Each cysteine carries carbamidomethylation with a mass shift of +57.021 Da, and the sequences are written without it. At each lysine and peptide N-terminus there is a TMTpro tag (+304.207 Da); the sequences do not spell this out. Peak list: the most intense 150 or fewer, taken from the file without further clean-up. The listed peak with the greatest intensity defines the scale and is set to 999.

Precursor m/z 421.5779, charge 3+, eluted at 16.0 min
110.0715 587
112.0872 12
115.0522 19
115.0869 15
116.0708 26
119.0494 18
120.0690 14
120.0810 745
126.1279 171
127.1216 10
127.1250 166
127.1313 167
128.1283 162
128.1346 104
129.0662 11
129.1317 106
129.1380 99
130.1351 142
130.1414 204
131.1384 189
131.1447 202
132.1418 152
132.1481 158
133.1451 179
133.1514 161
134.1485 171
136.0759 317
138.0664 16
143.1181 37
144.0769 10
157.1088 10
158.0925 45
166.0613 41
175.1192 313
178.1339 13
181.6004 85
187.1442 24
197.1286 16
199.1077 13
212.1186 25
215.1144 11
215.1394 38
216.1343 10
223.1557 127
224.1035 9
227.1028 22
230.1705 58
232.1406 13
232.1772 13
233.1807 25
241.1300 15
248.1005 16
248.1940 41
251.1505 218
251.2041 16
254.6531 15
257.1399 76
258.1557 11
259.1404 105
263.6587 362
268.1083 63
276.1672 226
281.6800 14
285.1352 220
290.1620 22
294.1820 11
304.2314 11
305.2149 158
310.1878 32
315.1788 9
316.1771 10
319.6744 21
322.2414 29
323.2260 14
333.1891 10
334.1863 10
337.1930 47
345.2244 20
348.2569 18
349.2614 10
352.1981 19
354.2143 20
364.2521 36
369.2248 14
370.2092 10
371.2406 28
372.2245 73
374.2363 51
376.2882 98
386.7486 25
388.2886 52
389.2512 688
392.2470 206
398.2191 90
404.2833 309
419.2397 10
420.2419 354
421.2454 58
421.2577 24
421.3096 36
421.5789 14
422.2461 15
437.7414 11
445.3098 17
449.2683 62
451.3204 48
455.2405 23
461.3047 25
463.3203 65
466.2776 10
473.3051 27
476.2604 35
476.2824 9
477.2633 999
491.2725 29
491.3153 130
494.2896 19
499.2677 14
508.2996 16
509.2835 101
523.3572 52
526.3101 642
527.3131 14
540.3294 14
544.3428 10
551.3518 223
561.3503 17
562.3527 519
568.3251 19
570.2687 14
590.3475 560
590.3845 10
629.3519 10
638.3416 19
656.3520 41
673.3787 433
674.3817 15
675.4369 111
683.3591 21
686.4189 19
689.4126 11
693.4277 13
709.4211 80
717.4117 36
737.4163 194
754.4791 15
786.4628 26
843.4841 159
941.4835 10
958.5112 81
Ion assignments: 110.0715: imm. H | 112.0872: imm. R-NH3 | 120.0810: imm. F | 126.1279: reporter | 127.1216: reporter | 127.1250: reporter | 127.1313: reporter | 128.1283: reporter | 128.1346: reporter | 129.1317: reporter | 129.1380: reporter | 130.1351: reporter | 130.1414: reporter | 131.1384: reporter | 131.1447: reporter | 132.1418: reporter | 132.1481: reporter | 133.1451: reporter | 133.1514: reporter | 134.1485: reporter | 157.1088: y1-H2O+ | 158.0925: y1-NH3+ | 175.1192: y1+ | 187.1442: int LT-CO | 197.1286: int LT-H2O | 215.1394: int LT | 223.1557: int HL-CO | 251.1505: int HL | 254.6531: y4-H2O++ | 257.1399: int FH-CO | 258.1557: y2-H2O+ | 259.1404: y2-NH3+ | 263.6587: y4++ | 276.1672: y2+ | 285.1352: int FH | 305.2149: cleaved tag | 334.1863: int HLT-H2O | 337.1930: y5++ | 352.1981: int HLT | 371.2406: y3-H2O+ | 372.2245: y3-NH3+ | 389.2512: y3+ | 392.2470: a1+ | 398.2191: int IFH | 421.5789: precursor+++ | 437.7414: b5++ | 449.2683: a2+ | 455.2405: int GIFH | 477.2633: b2+ | 499.2677: int FHLT | 508.2996: y4-H2O+ | 509.2835: y4-NH3+ | 526.3101: y4+ | 527.3131: y4+ 13C | 562.3527: a3+ | 590.3475: b3+ | 656.3520: y5-NH3+ | 673.3787: y5+ | 674.3817: y5+ 13C | 709.4211: a4+ | 737.4163: b4+ | 786.4628: y6+ | 843.4841: y7+
Top candidate: DGIFHLTR
Certainty: very high
Chemical formula: C51[13C]7H92N14[15N]2O15; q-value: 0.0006; Neutral mass: 1261.712 Da; Termini: one end was not made by the enzyme; Residues the ladder does not order: none

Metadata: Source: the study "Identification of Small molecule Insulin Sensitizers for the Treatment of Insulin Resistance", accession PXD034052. In terms of species, the sample is from Mus musculus. Recorded for this sample: multiplex: pooled TMTpro-16plex channels of mixed experimental conditions. The protease here was trypsin. Fragmentation: HCD; instrument: Orbitrap Eclipse.